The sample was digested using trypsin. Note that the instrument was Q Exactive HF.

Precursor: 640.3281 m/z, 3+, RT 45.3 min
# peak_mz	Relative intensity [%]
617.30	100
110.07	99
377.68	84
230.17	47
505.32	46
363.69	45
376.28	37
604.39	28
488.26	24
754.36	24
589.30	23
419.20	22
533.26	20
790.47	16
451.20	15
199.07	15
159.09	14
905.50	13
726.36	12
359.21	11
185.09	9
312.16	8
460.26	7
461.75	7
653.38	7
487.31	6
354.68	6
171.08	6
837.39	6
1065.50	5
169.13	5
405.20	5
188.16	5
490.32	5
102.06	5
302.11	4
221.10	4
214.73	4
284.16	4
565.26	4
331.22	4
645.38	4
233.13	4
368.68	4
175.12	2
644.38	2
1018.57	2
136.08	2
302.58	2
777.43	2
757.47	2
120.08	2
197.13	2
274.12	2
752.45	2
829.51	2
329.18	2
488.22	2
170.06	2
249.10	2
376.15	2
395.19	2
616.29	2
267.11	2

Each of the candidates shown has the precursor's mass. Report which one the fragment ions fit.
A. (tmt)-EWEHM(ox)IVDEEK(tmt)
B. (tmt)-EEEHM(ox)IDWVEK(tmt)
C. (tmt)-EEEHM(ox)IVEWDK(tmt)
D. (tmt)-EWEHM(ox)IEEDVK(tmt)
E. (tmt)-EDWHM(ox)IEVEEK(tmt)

The peptide is (tmt)-EEEHM(ox)IDWVEK(tmt) (B).

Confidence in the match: 99%
Peak identities: y1 376.28, y2 505.32, y3 604.39, y4 790.47, y5 905.50, y6 1018.57, b1 359.21, b2 488.26, b3 617.30, b4 754.36, b4²⁺ 377.68, b5²⁺ 451.20, b7²⁺ 565.26, y2-H2O 487.31, b4-H2O²⁺ 368.68, b5-CH4SO 837.39, b7-CH4SO 1065.50, a1 331.22, a2 460.26, a3 589.30, a4 726.36, int(EH-H2O) 249.10, int(EH) 267.11, int(DW-CO) 274.12, int(DW) 302.11, int(M(ox)ID) 376.15, imm(E) 102.06, imm(H) 110.07, imm(W) 159.09, intact tag 230.17